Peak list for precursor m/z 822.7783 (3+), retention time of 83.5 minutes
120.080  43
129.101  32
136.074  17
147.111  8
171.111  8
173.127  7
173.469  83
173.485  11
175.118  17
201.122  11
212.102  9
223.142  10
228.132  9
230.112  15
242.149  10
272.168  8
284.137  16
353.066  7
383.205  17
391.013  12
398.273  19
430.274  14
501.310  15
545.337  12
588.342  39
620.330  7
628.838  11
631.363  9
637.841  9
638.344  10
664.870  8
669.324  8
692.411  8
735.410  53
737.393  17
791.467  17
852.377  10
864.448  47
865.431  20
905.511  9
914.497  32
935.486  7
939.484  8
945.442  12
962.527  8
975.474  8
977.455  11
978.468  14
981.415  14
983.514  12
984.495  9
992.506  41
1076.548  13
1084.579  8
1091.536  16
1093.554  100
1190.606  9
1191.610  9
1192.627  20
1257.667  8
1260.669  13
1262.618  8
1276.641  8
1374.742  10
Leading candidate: KVAVFFVNGPNTVTQEFSAAALR
Confidence: firm
Next best: none in contention
Modified residues: none
Theoretical neutral mass: 2465.3067 Da
From protein: Collagen alpha-3(VI) chain-like protein (ROHU_018803, A0A498NB91)
Location: 4282-4304
Taxon: Labeo rohita
Labelled peaks:
120.080  43 (imm. F)
129.101  32 (?)
136.074  17 (?)
147.111  8 (?)
171.111  8 (int VA)
173.127  7 (int TV-28)
173.469  83 (?)
173.485  11 (?)
175.118  17 (y1)
201.122  11 (int TV)
212.102  9 (int PN)
223.142  10 (?)
228.132  9 (?)
230.112  15 (int TQ)
242.149  10 (?)
272.168  8 (?)
284.137  16 (?)
353.066  7 (?)
383.205  17 (?)
391.013  12 (?)
398.273  19 (b4)
430.274  14 (y4)
501.310  15 (y5)
545.337  12 (b5)
588.342  39 (y6)
620.330  7 (?)
628.838  11 (b12-18^2)
631.363  9 (?)
637.841  9 (b12^2)
638.344  10 (b12^2 isotope)
664.870  8 (?)
669.324  8 (?)
692.411  8 (b6)
735.410  53 (y7)
737.393  17 (?)
791.467  17 (b7)
852.377  10 (?)
864.448  47 (y8)
865.431  20 (?)
905.511  9 (b8)
914.497  32 (?)
935.486  7 (?)
939.484  8 (?)
945.442  12 (?)
962.527  8 (b9)
975.474  8 (y9-17)
977.455  11 (?)
978.468  14 (?)
981.415  14 (?)
983.514  12 (?)
984.495  9 (?)
992.506  41 (y9)
1076.548  13 (?)
1084.579  8 (?)
1091.536  16 (?)
1093.554  100 (y10)
1190.606  9 (?)
1191.610  9 (?)
1192.627  20 (y11)
1257.667  8 (b12-17)
1260.669  13 (?)
1262.618  8 (?)
1276.641  8 (y12-17)
1374.742  10 (?)

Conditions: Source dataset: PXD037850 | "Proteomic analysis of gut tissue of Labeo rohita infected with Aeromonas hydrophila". Source organism: Labeo rohita. The digestion used trypsin. Precursors were fragmented using HCD; instrument: Orbitrap Fusion.